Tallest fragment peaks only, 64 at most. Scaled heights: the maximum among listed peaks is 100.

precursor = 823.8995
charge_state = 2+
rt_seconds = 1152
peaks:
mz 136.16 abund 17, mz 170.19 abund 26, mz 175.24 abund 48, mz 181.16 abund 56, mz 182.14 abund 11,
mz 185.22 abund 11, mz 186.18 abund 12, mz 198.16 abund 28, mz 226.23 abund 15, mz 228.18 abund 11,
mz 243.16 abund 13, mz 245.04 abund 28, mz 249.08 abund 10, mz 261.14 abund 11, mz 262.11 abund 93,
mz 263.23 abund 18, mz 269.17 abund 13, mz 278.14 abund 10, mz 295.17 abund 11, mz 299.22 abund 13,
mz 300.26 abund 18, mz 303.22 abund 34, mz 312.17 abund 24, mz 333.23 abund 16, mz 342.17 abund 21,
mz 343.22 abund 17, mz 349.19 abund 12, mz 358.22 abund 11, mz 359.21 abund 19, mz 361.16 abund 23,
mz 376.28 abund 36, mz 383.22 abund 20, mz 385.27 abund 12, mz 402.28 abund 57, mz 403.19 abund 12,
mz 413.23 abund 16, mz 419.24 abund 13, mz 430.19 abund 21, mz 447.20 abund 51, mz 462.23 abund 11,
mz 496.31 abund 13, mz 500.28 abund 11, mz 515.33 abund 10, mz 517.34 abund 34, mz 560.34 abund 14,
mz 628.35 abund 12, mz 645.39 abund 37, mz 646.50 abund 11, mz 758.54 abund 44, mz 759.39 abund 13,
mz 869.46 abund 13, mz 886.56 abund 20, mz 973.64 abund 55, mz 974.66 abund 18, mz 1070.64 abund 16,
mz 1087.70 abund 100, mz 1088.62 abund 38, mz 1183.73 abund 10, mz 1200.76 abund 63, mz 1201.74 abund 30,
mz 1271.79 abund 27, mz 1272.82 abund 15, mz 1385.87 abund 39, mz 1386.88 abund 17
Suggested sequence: NM(+15.99)NALNSQLQDVQR
How sure: very high
Lower-ranked matches: none in contention
Mods: oxidation on M2
Molecular formula: C65H111N23O25S
Theoretical neutral mass: 1645.7842 Da
Matched intensity: 65%
Bonds covered: 12 of 13
Neutral mass: 1645.784 Da
Order taken from the database: N1-M2
Identified fragments: y9+ (1087.70); b2+ (262.11); y10+ (1200.76); y3+ (402.28); y8+ (973.64); b4+ (447.20); y1+ (175.24); y6+ (758.54); y12+ (1385.87); y9+ isotope (1088.62); y5+ (645.39); b3+ (376.28); y2+ (303.22); y4+ (517.34); y10+ isotope (1201.74); y11+ (1271.79); b4-NH3+ (430.19); y7+ (886.56); b3-NH3+ (359.21); y8+ isotope (974.66); y12+ isotope (1386.88); y9-NH3+ (1070.64); y11+ isotope (1272.82); b5+ (560.34); a4+ (419.24); y6+ isotope (759.39); y3+ isotope (403.19); y3-NH3+ (385.27); y4-NH3+ (500.28); y5+ isotope (646.50); b3-H2O+ (358.22); y10-NH3+ (1183.73)

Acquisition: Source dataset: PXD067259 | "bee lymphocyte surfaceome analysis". Taxon: Apis mellifera. Sample conditions: material: hemocytes; extract: cell-surface tryptic shaving peptides. Peptides were produced with trypsin as the protease. Fragmentation was carried out by HCD, with Orbitrap Exploris 240 as the instrument. Expect fragment mass errors of up to 0.5 m/z.